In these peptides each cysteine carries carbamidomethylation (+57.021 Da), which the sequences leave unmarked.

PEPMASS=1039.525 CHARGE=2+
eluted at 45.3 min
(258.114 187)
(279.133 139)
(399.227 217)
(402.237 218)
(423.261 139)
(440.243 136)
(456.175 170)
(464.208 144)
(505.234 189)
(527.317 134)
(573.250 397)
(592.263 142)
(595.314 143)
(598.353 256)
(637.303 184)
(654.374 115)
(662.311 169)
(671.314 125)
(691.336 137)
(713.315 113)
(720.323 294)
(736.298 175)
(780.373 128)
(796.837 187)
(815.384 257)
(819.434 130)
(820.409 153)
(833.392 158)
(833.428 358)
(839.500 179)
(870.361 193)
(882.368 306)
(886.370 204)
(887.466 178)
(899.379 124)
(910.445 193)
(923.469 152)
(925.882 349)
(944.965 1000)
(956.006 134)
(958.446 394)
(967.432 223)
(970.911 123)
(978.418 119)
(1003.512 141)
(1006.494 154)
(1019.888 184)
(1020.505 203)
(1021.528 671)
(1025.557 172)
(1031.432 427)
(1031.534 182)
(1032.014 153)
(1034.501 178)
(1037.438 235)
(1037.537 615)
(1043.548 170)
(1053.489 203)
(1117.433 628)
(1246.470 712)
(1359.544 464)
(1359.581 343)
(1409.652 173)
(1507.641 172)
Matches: {"ALGTALAAGIADFHQDVHDR": "90%"}
Modifications: none
Monoisotopic mass: 2077.0341 Da
Explained intensity: 9%
Ion assignments: 1053.489 [y8]; 1409.652 [y12]; 527.317 [b6]; 598.353 [b7 +A]; 839.500 [b10 +AGI]; 1025.557 [b12 +AD]; 910.445 [y17-NH3²⁺]
Probable co-eluting peptide: VESQEFIESCDCGDYLK, charge 2, m/z 1039.94; its peaks: 423.261 [y3]; 573.250 [b5]; 870.361 [y7]; 1246.470 [y10]; 1359.544 [y11]

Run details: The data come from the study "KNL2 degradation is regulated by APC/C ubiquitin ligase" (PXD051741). The sample was obtained from Arabidopsis thaliana. Conditions of this sample: extract: IgG bead affinity purification, in-gel tryptic digest. Digestion enzyme: trypsin. Spectrometer: maXis.